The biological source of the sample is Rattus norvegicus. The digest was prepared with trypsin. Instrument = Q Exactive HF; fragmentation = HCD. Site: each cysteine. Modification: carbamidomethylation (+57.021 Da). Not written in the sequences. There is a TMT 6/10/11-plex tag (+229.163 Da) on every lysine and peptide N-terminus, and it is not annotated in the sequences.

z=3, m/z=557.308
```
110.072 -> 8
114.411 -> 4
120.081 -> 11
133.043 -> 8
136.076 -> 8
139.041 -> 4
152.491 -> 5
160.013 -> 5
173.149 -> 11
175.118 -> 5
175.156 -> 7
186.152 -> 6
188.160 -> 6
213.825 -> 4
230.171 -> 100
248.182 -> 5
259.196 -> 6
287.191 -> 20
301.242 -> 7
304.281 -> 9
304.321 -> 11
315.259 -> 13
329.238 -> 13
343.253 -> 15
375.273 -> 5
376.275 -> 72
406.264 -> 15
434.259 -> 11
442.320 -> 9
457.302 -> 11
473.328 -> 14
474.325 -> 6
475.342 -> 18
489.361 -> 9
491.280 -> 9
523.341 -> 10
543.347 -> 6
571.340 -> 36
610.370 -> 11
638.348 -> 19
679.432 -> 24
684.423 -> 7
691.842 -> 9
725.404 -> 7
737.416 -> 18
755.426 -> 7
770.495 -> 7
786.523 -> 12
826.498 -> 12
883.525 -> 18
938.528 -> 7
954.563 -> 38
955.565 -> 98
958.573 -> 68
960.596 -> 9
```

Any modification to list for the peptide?
No, nothing to report.

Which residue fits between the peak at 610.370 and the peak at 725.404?
The peaks are 115.034 apart, matching aspartate (D) with residue mass 115.027.

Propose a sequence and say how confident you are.
INNITCDSFK
Match confidence: 0.99

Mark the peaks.
| m/z | ion |
|---|---|
| 376.275 | y1 |
| 523.341 | y2 |
| 610.370 | y3 |
| 725.404 | y4 |
| 343.253 | b1 |
| 457.302 | b2 |
| 571.340 | b3 |
| 684.423 | b4 |
| 315.259 | a1 |
| 543.347 | a3 |
| 120.081 | imm. F |
| 133.043 | imm. C(cam) |
| 230.171 | tag ion |

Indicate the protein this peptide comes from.
Phytanoyl-CoA hydroxylase-interacting protein-like (Phyhipl, Q6AYN4), residues 57 to 66; it is shared, with other genes numbering 1.

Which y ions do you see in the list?
y1, y2, y3 and y4.

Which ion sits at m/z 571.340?
The peak at m/z 571.340 belongs to b3, i.e. the first 3 residues (INN), charge 1+.

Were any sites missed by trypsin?
None were missed.